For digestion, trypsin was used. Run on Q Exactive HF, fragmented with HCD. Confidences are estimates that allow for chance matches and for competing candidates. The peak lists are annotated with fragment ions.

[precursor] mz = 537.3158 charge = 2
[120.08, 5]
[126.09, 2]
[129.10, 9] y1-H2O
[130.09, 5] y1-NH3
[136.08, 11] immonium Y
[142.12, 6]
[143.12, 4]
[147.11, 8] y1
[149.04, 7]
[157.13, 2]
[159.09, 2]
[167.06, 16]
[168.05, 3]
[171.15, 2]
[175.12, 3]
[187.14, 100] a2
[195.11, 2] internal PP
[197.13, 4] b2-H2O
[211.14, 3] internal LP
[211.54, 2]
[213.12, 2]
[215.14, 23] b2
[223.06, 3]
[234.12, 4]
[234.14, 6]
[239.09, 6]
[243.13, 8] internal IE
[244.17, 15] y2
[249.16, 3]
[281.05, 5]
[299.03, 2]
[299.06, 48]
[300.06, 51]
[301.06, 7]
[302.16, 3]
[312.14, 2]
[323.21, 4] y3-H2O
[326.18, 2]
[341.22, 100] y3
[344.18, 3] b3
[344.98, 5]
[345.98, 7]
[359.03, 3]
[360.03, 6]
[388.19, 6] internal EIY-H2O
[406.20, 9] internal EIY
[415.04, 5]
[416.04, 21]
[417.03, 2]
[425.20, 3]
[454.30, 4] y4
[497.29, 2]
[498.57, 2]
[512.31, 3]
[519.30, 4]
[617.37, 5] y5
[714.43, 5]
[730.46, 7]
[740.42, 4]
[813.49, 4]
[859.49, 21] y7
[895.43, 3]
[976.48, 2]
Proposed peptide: TIEIYLPPK
Estimated confidence: confident
Formula: C52H84N10O14
Calculated mass: 1072.6168 Da
Bond coverage: 7 of 8
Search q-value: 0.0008
Precursor neutral mass: 1072.617 Da